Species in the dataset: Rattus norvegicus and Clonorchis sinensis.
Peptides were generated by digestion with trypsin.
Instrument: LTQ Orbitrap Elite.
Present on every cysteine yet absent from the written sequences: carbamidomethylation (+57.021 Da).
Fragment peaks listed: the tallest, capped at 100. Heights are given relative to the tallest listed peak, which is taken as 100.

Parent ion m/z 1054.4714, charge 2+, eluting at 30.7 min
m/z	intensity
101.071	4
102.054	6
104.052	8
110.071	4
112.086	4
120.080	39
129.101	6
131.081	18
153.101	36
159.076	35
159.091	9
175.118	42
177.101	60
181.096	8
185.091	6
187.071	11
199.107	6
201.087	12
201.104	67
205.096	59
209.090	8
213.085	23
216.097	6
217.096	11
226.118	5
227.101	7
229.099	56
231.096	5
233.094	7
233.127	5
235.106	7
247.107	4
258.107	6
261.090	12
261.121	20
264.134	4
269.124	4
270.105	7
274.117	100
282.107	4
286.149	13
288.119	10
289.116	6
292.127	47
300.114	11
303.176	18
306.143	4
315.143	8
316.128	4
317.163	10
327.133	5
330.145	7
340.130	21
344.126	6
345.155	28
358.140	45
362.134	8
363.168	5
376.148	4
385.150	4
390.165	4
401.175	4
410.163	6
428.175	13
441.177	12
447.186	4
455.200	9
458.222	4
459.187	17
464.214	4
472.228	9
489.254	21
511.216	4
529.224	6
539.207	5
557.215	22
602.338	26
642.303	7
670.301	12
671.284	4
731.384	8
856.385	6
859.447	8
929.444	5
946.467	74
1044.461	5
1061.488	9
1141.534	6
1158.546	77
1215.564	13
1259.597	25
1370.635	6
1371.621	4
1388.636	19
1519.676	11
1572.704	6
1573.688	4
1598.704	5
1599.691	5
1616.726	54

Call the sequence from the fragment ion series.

Neutral precursor mass: 2106.928 Da, from m/z 1054.4714 at charge 2+.

y ions read from the C-terminal end; the starting point is water plus a proton (19.018):
y1 175.118: +156.100 = R
y2 303.176: +128.058 = Q
y3 489.254: +186.078 = W
y4 602.338: +113.084 = L/I
y5 731.384: +129.046 = E
y7 946.467: +215.083 = a gap, perhaps N + T, or Q + S
y8 1061.488: +115.021 = D
y9 1158.546: +97.058 = P
y10 1259.597: +101.051 = T
y11 1388.636: +129.039 = E
y12 1519.676: +131.040 = M
y13 1616.726: +97.050 = P
MH+ - last y ion: 491.21 = an unassigned stretch

b series, read from the N-terminus, beginning at a proton (1.007):
b2 205.096: +204.089 = a gap, perhaps F + G
b3 292.127: +87.031 = S
b4 363.168: +71.041 = A

Between the cleavages of b 363.168 and y 1616.726, by the precursor mass: 129.05 = E

Reading, N- to C-terminus: <204.089>SAEPMETPD<215.083>ELWQR (unresolved stretches are given as masses). L stands for leucine or isoleucine, which have the same mass.

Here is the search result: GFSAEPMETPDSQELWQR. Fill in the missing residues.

Gap 204.089 -> GF (204.090)
Gap 215.083 -> SQ (215.091)
Whole peptide: calculated 2106.932 Da, measured 2106.928.

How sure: 0.99
Peak labels: {"274.117": "b3-H2O", "1158.546": "y9", "946.467": "y7", "201.104": "int. PM-CO", "177.101": "a2", "205.096": "b2", "229.099": "int. PM", "1616.726": "y13", "292.127": "b3", "358.140": "int. EPM", "175.118": "y1", "120.080": "Imm-F", "159.076": "int. SA", "345.155": "b4-H2O", "602.338": "y4", "1259.597": "y10", "213.085": "int. PD", "557.215": "int. PDSQE", "340.130": "int. EPM-H2O", "489.254": "y3", "1388.636": "y11", "303.176": "y2", "131.081": "int. SA-CO", "459.187": "int. PMET", "428.175": "int. PDSQ", "286.149": "y2-NH3", "201.087": "int. AE", "261.090": "int. ME", "670.301": "int. PDSQEL", "217.096": "int. FS-H2O", "1519.676": "y12", "288.119": "int. SAE", "472.228": "y3-NH3", "159.091": "Imm-W", "1061.488": "y8", "315.143": "int. WQ", "731.384": "y5", "362.134": "int. MET", "209.090": "int. EP-H2O", "104.052": "Imm-M", "181.096": "int. TP-H2O", "227.101": "int. EP", "233.094": "int. ME-CO", "270.105": "int. SAE-H2O", "235.106": "int. FS", "344.126": "int. MET-H2O", "102.054": "Imm-E", "185.091": "int. PD-CO", "199.107": "int. TP", "216.097": "int. SQ", "1370.635": "y11-H2O", "258.107": "int. QE", "363.168": "b4", "1044.461": "y8-NH3", "1599.691": "y13-NH3", "231.096": "int. ET", "1598.704": "y13-H2O", "929.444": "y7-NH3", "306.143": "int. FSA", "1371.621": "y11-NH3", "458.222": "int. SQEL", "112.086": "Imm-R-NH3", "101.071": "Imm-Q", "264.134": "a3"}